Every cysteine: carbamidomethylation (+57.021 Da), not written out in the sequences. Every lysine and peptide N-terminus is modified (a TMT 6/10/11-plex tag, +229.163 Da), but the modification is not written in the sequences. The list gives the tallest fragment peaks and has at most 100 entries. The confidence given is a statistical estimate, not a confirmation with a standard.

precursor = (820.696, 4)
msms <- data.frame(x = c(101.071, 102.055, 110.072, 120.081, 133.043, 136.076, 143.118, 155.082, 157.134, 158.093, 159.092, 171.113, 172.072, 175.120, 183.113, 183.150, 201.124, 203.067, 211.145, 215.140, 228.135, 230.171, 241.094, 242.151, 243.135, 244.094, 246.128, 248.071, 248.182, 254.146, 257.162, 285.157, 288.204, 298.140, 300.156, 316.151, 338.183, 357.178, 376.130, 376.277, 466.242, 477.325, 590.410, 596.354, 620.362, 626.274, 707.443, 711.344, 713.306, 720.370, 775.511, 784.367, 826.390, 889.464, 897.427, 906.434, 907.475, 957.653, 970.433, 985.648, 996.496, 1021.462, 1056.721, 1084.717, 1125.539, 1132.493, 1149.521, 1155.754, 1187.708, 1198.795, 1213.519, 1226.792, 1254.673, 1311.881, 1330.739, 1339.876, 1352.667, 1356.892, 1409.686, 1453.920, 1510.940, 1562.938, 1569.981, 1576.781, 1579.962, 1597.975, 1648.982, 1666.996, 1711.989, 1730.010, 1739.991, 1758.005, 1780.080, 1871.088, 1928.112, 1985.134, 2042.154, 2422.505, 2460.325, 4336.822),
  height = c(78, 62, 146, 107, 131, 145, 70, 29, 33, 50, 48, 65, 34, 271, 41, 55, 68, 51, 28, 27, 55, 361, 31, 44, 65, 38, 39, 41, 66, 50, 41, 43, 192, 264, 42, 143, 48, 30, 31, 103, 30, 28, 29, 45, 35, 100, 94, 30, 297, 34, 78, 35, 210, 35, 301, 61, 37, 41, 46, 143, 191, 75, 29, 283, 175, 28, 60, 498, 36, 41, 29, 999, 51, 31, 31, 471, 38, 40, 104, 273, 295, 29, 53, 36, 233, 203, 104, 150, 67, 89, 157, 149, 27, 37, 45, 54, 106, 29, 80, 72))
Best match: STKPIVAAINGSCLGGGLEVAISCQYR (99%)
Mods: only the fixed ones | Molecular formula: C136[13C]8H241N37[15N]2O43S2 | Bond coverage: 23 of 26 | From protein: Trifunctional enzyme subunit alpha, mitochondrial (HADHA, P40939) | Location: 133-159 | Taxon: Homo sapiens | Order not fixed by the main ion series: S1-K3, P4-I5
Ion assignments:
101.071 immonium Q
102.055 immonium E
133.043 immonium C(cam)
136.076 immonium Y
143.118 int(VA-CO)
158.093 y_1-NH3
171.113 int(VA)
172.072 int(NG)
175.120 y_1
183.113 int(IS-H2O)
183.150 int(PI-CO)
201.124 int(IS)
211.145 int(PI)
215.140 int(LE-CO)
228.135 int(IN)
230.171 intact tag
242.151 int(VAA)
243.135 int(LE)
248.071 int(SC)
285.157 int(ING)
300.156 int(GLE)
338.183 y_2
357.178 int(GGLE)
376.130 int(SCQ)
466.242 y_3
626.274 y_4
713.306 y_5
775.511 b_3
826.390 y_6
897.427 y_7
957.653 a_5
985.648 b_5
996.496 y_8
1056.721 a_6
1084.717 b_6
1125.539 y_9
1155.754 b_7
1198.795 a_8
1226.792 b_8
1311.881 a_9
1339.876 b_9
1352.667 y_12
1409.686 y_13
1453.920 b_10
1510.940 b_11
1569.981 a_12
1579.962 b_12-H2O
1597.975 b_12
1730.010 a_13
1739.991 b_13-H2O
1758.005 b_13
1871.088 b_14
1928.112 b_15
1985.134 b_16
2042.154 b_17

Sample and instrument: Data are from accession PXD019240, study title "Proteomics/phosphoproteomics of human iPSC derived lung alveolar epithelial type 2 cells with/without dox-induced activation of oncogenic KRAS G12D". Organism(s): Homo sapiens. Protein digestion was performed with trypsin. Run on Q Exactive HF-X. These are deconvoluted peaks, so an ion of higher charge, the precursor included, can appear at its 1+ m/z.